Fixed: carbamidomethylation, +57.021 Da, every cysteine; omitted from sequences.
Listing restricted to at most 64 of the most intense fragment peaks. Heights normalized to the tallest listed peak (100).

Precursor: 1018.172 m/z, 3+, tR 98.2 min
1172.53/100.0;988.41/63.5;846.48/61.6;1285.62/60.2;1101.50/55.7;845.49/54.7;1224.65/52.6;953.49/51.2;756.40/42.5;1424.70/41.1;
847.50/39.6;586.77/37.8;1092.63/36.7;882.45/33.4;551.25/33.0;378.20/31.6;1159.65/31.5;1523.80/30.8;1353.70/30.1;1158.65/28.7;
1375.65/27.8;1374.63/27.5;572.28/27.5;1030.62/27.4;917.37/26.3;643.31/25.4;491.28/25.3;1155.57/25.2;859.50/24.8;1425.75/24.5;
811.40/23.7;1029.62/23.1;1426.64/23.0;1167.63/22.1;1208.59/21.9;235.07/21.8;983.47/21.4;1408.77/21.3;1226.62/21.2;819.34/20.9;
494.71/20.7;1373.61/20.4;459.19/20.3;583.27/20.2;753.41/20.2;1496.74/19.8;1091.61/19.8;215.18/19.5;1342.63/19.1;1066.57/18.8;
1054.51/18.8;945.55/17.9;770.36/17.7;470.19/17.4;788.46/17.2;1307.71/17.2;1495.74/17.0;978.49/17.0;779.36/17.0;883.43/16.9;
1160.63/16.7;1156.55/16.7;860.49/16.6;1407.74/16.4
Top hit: DN(-17.03)GGHEGPVAALAIGQSAAEGTLAEYVISGSK
Probability: 65%
Labelled peaks:
| m/z | ion |
|---|---|
| 1172.53 | b13 |
| 988.41 | b11 |
| 1285.62 | b14 |
| 1101.50 | b12 |
| 1224.65 | y12 |
| 953.49 | y9 |
| 1424.70 | y14 |
| 586.77 | b13^2+ |
| 882.45 | y8 |
| 551.25 | b12^2+ |
| 378.20 | y4 |
| 1353.70 | y13 |
| 917.37 | b10 |
| 643.31 | b14^2+ |
| 491.28 | y5 |
| 1167.63 | y11 |
| 494.71 | b11^2+ |
| 459.19 | b10^2+ |
| 753.41 | y7 |
| 1496.74 | y15 isotope |
| 1342.63 | b15 |
| 1066.57 | y10 |
| 770.36 | b17-H2O^2+ |
| 1495.74 | y15 |
| 779.36 | b17^2+ |

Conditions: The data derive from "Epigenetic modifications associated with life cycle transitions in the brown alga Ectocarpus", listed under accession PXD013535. Sampled organism(s): Ectocarpus siliculosus. Sample conditions: strain: Ec32; material: histones from isolated nuclei; extract: acid-extracted histones, SDS-PAGE gel band, protease digest. Protease: trypsin. Peptides were fragmented with HCD and the spectra were recorded on Q Exactive HF-X.